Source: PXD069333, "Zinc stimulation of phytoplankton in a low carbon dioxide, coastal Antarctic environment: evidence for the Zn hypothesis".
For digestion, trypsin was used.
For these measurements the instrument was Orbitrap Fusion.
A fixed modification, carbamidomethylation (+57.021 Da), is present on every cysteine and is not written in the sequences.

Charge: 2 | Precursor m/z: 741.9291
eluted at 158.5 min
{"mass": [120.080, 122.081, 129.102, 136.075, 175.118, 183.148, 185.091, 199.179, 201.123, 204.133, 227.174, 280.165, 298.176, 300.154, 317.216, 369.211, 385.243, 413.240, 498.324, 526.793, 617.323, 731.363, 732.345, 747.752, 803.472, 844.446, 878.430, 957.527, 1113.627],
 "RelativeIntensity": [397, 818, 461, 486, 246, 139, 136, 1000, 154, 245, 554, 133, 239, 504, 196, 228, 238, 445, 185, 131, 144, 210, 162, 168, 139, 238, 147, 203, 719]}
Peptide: LLGELLLNGNEIGK
Certainty: confident
Modified residues: none
Matched intensity: 49%
Precursor neutral mass: 1481.844 Da
Order not fixed by the main ion series: G3-E4, G9-E11, G13-K14
Peak annotations: a2 at 199.179, b2 at 227.174, internal-LGE at 300.154, y1-H2O at 129.102, b4 at 413.240, y2 at 204.133, y8 at 844.446, a4 at 385.243, y7 at 731.363, y9 at 957.527, y3 at 317.216, y6 at 617.323